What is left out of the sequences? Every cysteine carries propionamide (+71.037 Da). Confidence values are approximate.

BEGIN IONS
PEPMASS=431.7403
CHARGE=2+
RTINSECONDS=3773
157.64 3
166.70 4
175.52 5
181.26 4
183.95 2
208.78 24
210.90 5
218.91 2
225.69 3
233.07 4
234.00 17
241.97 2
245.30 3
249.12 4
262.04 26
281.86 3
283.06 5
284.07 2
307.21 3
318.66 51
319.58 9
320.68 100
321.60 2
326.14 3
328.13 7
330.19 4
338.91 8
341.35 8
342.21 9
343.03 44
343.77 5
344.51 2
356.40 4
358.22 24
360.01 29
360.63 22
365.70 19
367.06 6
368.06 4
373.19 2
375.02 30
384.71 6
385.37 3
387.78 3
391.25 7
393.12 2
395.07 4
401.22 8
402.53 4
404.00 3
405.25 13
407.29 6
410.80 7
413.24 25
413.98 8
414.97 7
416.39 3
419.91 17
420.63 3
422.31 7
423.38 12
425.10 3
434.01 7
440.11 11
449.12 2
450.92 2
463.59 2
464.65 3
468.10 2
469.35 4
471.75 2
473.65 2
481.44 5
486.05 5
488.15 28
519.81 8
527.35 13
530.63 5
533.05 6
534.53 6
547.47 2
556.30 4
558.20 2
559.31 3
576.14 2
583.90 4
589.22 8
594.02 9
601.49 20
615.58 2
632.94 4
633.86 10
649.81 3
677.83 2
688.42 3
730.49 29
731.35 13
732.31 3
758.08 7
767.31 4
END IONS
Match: NFILEAR (0.70)
Neutral mass: 861.466 Da
Peaks accounted for: y3 or b3 at 375.02, y4 or b4 at 488.15, b2 at 262.04, a2 at 234.00, a5 at 589.22

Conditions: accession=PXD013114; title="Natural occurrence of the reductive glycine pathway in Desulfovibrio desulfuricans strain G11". The sample was taken from Desulfovibrio falkowii. Proteins were subjected to digestion with trypsin. Tandem mass spectra were obtained on LTQ Orbitrap by means of CID fragmentation. Low-resolution MS/MS; allow 0.5 m/z on fragment masses.